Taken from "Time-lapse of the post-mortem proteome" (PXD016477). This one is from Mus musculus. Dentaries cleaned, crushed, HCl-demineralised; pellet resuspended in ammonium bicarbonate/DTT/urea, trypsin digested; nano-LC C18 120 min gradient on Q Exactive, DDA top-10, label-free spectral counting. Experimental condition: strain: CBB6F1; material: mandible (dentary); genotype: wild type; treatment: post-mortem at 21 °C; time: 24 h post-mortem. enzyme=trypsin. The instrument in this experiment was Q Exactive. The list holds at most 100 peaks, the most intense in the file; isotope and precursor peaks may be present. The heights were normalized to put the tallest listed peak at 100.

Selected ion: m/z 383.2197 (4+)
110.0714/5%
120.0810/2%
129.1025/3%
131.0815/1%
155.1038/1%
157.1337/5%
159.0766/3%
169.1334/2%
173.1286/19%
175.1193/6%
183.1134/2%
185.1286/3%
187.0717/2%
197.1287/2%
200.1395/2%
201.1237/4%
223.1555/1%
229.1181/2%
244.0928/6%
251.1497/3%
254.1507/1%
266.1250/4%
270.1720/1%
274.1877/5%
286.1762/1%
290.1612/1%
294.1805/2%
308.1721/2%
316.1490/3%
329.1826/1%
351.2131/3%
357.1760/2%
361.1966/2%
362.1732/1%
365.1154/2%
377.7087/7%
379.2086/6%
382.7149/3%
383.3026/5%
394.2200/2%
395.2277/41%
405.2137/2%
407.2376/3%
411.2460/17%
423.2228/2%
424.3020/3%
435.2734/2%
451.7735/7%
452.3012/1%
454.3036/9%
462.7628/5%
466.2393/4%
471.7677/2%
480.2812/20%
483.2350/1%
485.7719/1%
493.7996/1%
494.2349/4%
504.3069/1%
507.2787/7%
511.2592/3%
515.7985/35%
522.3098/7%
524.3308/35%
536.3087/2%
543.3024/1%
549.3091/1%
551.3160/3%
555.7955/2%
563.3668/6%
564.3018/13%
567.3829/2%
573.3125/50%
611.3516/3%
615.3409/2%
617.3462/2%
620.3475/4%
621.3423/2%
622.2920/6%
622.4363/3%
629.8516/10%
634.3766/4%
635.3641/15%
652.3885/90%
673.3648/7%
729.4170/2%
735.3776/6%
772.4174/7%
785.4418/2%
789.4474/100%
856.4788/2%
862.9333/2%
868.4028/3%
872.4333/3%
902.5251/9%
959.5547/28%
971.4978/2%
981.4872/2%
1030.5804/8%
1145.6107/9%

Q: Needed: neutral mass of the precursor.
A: 1528.850 Da; that is (m/z − 1.00728) times 4.

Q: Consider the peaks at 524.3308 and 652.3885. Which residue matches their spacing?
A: Subtraction gives 128.0577, which matches the residue mass of glutamine (Q) (128.0586).

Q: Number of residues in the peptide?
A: The peptide is 14 residues long.

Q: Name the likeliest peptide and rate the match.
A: LASLDAGLHQLHVR
Confidence in the match: near certain
Other contenders: none close

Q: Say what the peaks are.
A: Imm-H (110.0714), internal-AS-CO (131.0815), a2 (157.1337), internal-AS (159.0766), internal-SL-CO (173.1286), y1 (175.1193), internal-SL-H2O (183.1134), b2 (185.1286), internal-DA (187.0717), internal-SL (201.1237), internal-LH-CO (223.1555), internal-LD (229.1181), internal-DAG (244.0928), internal-LH (251.1497), b3-H2O (254.1507), internal-HQ (266.1250), y2 (274.1877), internal-GLH (308.1721), internal-SLD (316.1490), internal-LDAG (357.1760), internal-LHQ (379.2086), y3-NH3 (394.2200), y6++ (395.2277), y3 (411.2460), y7++ (451.7735), y8-NH3++ (471.7677), y8++ (480.2812), y9++ (515.7985), y4 (524.3308), y10-H2O++ (564.3018), y10++ (573.3125), y11-NH3++ (621.3423), y11++ (629.8516), y5-NH3 (635.3641), y5 (652.3885), y12++ (673.3648), y6-NH3 (772.4174), y6 (789.4474), y7 (902.5251), y8 (959.5547), y10 (1145.6107)

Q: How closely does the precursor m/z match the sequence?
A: Theory gives m/z 383.2191; the error is then +1.5 ppm.